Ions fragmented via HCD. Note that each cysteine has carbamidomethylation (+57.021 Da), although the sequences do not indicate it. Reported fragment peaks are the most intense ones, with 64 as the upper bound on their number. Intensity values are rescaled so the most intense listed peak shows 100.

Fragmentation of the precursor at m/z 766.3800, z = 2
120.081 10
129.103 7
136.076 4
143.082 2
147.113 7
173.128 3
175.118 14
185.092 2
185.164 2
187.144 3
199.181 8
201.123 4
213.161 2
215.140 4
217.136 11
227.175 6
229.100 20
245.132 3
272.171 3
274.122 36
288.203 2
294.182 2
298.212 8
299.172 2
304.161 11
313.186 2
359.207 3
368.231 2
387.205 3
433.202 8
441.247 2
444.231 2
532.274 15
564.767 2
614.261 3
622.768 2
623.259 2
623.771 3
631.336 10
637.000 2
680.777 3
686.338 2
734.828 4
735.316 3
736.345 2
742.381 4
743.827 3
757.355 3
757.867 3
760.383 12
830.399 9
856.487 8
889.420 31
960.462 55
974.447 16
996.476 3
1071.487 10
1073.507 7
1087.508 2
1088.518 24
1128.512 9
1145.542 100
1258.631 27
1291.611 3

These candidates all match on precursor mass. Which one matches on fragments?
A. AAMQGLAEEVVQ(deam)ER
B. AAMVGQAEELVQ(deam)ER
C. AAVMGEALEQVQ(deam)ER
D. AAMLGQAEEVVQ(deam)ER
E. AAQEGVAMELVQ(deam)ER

Option D. Totals of matched b and y ions: 11 for A, 7 for B, 5 for C, 15 for D and 5 for E.

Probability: 99%
Peak identities: {"b2": 143.08, "y1": 175.12, "ML-CO internal": 217.14, "ML internal": 245.13, "b3": 274.12, "LGQ internal": 299.17, "y2": 304.16, "b4": 387.21, "y3": 433.20, "b5": 444.23, "y4": 532.27, "y10-NH3++": 564.77, "y5": 631.34, "y12-H2O++": 686.34, "y6-H2O": 742.38, "precursor-NH3++": 757.87, "y6": 760.38, "y7": 889.42, "y8": 960.46, "y9-NH3": 1071.49, "y9": 1088.52, "y10-NH3": 1128.51, "y10": 1145.54, "y11": 1258.63}